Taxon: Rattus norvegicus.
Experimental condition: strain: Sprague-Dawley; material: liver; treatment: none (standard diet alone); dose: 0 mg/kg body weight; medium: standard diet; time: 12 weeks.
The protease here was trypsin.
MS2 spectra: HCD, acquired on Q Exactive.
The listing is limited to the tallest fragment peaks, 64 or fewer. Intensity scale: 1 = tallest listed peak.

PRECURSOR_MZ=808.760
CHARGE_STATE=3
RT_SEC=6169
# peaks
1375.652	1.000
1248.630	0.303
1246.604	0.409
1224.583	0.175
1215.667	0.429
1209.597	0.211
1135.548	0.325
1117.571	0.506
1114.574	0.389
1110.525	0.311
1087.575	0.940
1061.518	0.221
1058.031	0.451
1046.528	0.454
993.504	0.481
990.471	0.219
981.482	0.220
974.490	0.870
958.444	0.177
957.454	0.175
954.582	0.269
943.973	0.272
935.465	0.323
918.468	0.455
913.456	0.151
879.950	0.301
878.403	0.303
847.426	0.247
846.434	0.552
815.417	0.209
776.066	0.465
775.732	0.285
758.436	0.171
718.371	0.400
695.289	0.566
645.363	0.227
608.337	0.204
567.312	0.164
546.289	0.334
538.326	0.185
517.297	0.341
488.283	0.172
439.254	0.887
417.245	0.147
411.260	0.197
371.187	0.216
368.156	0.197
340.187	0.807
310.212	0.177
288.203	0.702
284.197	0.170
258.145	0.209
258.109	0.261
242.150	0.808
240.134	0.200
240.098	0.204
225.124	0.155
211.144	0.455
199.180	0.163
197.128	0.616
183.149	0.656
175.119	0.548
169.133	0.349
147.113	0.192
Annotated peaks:
y1: 175.119
y2: 288.203
y3: 417.245
y4: 488.283
y6: 718.371
y7: 846.434
y8: 974.490
y9: 1087.575
y10: 1215.667
y10^2: 608.337
y14^2: 815.417
y15^2: 879.950
y16^2: 943.973
y17^2: 993.504
y18^2: 1058.031
y19^2: 1114.574
y20^3: 775.732
b2: 197.128
b3: 310.212
b4: 439.254
b5: 538.326
b9: 981.482
b10: 1110.525
b11: 1209.597
y8-NH3: 957.454
y16-NH3^2: 935.465
a2: 169.133
a4: 411.260
internal-PL-CO: 183.149
internal-PL: 211.144
internal-QE-H2O: 240.098
internal-QE: 258.109
internal-PLE: 340.187
internal-PLEVQ: 567.312
y20^3 isotope: 776.066
Sequences that fit:
#1 VPLEVQEADEVKLQQTEAELR 99%
Mods: none; Calculated monoisotopic mass: 2423.2544 Da; Matched intensity: 60%
Probably co-isolated: IQEEAQC[Carbamidomethyl]LVEELR, 2+, precursor 808.90. Ions: b2 242.150, y4 546.289, y6 758.436, y7 918.468, y8 1046.528, y9 1117.571, y10 1246.604, y11 1375.652